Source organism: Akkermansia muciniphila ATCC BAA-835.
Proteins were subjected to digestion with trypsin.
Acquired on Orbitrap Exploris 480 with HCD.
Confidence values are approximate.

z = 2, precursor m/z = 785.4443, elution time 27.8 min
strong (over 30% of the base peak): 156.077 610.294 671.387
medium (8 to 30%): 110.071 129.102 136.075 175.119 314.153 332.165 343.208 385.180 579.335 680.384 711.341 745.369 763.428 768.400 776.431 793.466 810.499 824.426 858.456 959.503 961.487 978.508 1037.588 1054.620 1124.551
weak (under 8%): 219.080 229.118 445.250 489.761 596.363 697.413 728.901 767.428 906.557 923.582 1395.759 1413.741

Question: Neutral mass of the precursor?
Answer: Result 1568.874 Da; calc: (m/z − 1.00728) × 2.

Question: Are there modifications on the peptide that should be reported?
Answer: No reportable modification.

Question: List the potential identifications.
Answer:
1) IDSTVMLLTPRPAR (99%)

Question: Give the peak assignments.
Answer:
mz,ion
175.119,y1
229.118,b2
343.208,y3
579.335,y5-NH3
596.363,y5
671.387,y12 2+
680.384,y6-NH3
697.413,y6
728.901,y13 2+
776.431,parent-H2O 2+
793.466,y7-NH3
810.499,y7
906.557,y8-NH3
923.582,y8
1037.588,y9-NH3
1054.620,y9
1395.759,b13
Probably mixed in: MSILYHLTPQTQH (2+), giving y1 156.077, b2 219.080, b3 332.165, y3 385.180, b4 445.250, y5 610.294, y6 711.341, b6 745.369, y7 824.426, b7 858.456, b8 959.503, y8 961.487, y9 1124.551